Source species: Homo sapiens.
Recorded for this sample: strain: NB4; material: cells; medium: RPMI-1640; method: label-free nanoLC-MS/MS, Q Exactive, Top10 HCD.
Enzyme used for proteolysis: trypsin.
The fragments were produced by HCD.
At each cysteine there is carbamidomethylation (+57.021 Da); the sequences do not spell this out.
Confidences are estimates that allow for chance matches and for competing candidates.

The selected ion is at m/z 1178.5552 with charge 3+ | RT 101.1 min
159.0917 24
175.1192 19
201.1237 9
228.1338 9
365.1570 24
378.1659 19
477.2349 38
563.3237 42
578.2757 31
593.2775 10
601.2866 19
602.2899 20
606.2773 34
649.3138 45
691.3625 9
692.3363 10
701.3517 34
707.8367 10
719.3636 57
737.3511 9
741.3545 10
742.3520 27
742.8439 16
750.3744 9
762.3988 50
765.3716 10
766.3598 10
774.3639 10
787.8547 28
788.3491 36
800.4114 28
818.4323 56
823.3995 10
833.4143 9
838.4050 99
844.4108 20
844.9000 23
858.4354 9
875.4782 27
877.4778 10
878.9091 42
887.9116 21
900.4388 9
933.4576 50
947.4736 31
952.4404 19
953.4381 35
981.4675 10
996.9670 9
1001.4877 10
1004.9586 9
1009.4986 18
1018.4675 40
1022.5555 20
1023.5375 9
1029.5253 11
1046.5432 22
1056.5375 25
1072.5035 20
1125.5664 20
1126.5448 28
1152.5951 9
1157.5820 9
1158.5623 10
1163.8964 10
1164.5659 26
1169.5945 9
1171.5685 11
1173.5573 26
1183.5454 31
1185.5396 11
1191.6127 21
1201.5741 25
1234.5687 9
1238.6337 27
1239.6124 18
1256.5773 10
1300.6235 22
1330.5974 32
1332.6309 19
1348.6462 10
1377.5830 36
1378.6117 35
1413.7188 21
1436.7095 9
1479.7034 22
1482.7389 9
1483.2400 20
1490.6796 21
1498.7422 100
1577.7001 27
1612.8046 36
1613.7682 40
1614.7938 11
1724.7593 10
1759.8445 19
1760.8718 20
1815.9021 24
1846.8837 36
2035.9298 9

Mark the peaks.
477.2349 [y5], 578.2757 [y6 +T], 649.3138 [y7 +A], 762.3988 [y8 +L], 875.4782 [y9 +I], 1022.5555 [y10 +F], 1238.6337 [y12 +SE], 701.3517 [y13²⁺ +Y], 1498.7422 [y14 +P], 1612.8046 [y15 +N], 1759.8445 [y16 +F], 1846.8837 [y17 +S], 365.1570 [b3 +(carb)-PSH], 692.3363 [b6 +LVD], 900.4388 [b8 +AH], 1001.4877 [b9 +T], 1072.5035 [b10 +A], 1201.5741 [b11 +E], 601.2866 [b11²⁺], 1300.6235 [b12 +V], 707.8367 [b13²⁺ +N], 787.8547 [b14²⁺ +C], 844.4108 [b15²⁺ +L], 887.9116 [b16²⁺ +S], 2035.9298 [b18 +FN], 1018.4675 [b18²⁺], 1256.5773 [b22²⁺], 741.3545 [y14-NH3²⁺], 1158.5623 [y21-NH3²⁺], 1183.5454 [b11-H2O], 878.9091 [b16-H2O²⁺], 952.4404 [b17-H2O²⁺], 1173.5573 [a11], 737.3511 [internal PYSEFI]

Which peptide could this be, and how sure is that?
* (carb)-PSHLVDAHTAEVNCLSFNPYSEFILATGSADK (99%)

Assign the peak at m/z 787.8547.
The annotation at m/z 787.8547 is b14²⁺, which stands for the first 14 residues (PSHLVDAHTAEVNC), charge 2+.